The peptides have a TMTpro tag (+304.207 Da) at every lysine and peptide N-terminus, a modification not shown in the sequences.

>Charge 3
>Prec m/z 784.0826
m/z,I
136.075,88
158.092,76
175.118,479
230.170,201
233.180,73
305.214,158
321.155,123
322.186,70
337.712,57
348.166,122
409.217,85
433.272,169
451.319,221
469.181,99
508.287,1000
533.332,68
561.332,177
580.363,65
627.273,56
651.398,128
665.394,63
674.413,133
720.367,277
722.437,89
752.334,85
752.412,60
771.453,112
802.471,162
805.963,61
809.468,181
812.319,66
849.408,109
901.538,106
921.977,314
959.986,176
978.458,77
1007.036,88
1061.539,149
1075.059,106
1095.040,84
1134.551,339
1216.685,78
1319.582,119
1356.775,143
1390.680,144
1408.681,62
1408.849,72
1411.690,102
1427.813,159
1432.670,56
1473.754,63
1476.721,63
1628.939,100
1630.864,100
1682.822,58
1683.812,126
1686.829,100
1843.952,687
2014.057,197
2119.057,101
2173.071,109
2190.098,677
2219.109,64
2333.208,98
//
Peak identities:
| m/z | ion |
|---|---|
| 175.118 | y1 +R |
| 409.217 | y3 +AY |
| 508.287 | y4 +V |
| 720.367 | y6 +PD |
| 849.408 | y7 +E |
| 978.458 | y8 +E |
| 1134.551 | y9 +R |
| 433.272 | b1 +Q |
| 561.332 | b2 +Q |
| 674.413 | b3 +L |
| 802.471 | b4 +Q |
| 901.538 | b5 +V |
| 1216.685 | b8 +ISD |
| 1630.864 | b11 +REE |
| 921.977 | b13++ +PD |
| 1007.036 | b15++ +VA |
| 158.092 | y1-NH3 |
| 321.155 | y2-NH3 |
| 1319.582 | y11-NH3 |
| 1432.670 | y12-NH3 |
| 533.332 | a2 |
| 136.075 | Imm-Y |
| 305.214 | intact tag |
ID: QQLQVISDREEPDVAYR
Match confidence: 99%
Explained intensity: 45%
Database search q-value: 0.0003
Organism: Mus musculus
Precursor neutral mass: 2349.226 Da
Stretches of unproven order: I6-D8, P12-D13

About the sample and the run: The sample was sourced from Mus musculus. The sample: strain: C57BL/6J; genotype: wild type; mixed in run: ages 6, 15, 24 and 30 months. Protein cleavage by trypsin. Data were collected on Orbitrap Fusion Lumos.